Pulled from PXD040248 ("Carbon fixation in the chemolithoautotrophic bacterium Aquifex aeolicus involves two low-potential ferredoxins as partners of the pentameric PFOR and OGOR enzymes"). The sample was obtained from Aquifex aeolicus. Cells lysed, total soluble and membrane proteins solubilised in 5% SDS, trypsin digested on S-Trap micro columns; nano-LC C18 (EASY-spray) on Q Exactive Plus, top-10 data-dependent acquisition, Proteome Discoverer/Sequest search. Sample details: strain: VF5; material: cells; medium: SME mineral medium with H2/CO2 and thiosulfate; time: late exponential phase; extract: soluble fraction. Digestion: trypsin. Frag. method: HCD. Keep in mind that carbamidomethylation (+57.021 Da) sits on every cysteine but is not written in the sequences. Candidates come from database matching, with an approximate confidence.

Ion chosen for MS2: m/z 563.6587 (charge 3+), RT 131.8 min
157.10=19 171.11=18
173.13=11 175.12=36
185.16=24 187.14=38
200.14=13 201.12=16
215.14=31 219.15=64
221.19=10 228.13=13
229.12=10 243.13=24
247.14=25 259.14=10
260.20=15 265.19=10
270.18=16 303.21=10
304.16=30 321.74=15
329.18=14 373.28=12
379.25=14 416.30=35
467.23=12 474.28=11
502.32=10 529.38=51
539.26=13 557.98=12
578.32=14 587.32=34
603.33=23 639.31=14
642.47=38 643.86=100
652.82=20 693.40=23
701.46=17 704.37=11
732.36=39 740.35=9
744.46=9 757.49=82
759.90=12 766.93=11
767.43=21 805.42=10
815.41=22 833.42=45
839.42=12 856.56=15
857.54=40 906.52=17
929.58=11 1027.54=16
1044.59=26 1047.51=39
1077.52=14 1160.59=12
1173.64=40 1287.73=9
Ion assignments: y1 +R = 175.12; y2 +K = 303.21; y3 +L = 416.30; y4 +L = 529.38; y4++ = 265.19; y5 +L = 642.47; y5++ = 321.74; y6 +D = 757.49; y6++ = 379.25; y7 +V = 856.56; b4 = 474.28; b5 +E = 603.33; b6 +E = 732.36; b7 +T = 833.42; b9 +VD = 1047.51; b10 +L = 1160.59; y3-NH3++ = 200.14; b7-H2O = 815.41; a7 = 805.42; parent-NH3+++ = 557.98
Shortlist:
- GRLFEETVDLLLKR (almost certain, 99%)
Mass error: -4.6 ppm
Matched intensity: 37%
Bond coverage: 10 of 13
Protein: ATP phosphoribosyltransferase (hisG, O67543)
Position in protein: 9-22
Order taken from the database: G1-F4